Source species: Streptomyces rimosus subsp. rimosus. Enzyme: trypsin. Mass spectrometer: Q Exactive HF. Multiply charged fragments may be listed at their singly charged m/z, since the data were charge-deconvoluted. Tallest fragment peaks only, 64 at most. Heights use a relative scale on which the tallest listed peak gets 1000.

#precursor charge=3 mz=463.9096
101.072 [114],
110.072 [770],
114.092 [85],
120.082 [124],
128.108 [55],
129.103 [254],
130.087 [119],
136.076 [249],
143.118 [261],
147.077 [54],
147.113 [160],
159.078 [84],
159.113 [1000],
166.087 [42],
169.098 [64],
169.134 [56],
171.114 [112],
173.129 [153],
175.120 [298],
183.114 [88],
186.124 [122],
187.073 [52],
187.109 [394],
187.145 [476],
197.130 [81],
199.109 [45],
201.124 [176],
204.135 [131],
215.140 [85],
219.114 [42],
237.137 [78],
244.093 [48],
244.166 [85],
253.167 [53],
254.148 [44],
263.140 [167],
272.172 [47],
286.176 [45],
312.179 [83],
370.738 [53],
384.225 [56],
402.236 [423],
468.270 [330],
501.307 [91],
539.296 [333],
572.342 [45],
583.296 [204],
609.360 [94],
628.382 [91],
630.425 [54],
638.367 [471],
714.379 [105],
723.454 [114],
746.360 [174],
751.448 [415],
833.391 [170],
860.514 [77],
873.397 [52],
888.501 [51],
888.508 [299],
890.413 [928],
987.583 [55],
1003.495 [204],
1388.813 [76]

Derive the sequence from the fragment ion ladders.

The precursor, m/z 463.9096 with charge state 3+, has neutral mass 1388.707 Da.

y ions read from the C-terminal end; the starting point is water plus a proton (19.018):
y1 175.120: +156.102 = R
y2 312.179: +137.059 = H
y? 468.270: +156.091 = a mass that would fit R, or G + V
y? 583.296: +115.026 = D
y? 746.360: +163.064 = Y
y? 833.391: +87.031 = S
y? 890.413: +57.022 = G
y? 1003.495: +113.082 = L/I
Last y ion to whole peptide (MH+): 386.22 = an unresolved gap

b ions in order from the N-terminus, measured from a proton (1.007):
b2 187.109: +186.102 = a mass that would fit S + V
b3 286.176: +99.067 = V

Joining the ladders at b 286.176 and y 1003.495: 101.05 = T

Together the steps give {186.102}VTLGSYD{156.091}HR, with each open stretch written as its mass. L is written for L/I.

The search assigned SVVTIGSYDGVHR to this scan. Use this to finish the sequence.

Gap 186.102 -> SV (186.100)
Gap 156.091 -> GV (156.090)
The whole peptide comes to 1388.705 Da, against 1388.707 measured.

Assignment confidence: 0.99
Peak labels:
175.12: y1
312.18: y2
468.27: y4
583.30: y5
746.36: y6
833.39: y7
890.41: y8
1003.50: y9
187.11: b2
286.18: b3
873.40: y8-NH3
169.10: b2-H2O
159.11: a2
143.12: internal IG-CO
171.11: internal IG
173.13: internal VT-CO
183.11: internal VT-H2O
187.15: internal TI-CO
197.13: internal TI-H2O
201.12: internal VT
215.14: internal TI
237.14: internal VH
110.07: Imm-H
136.08: Imm-Y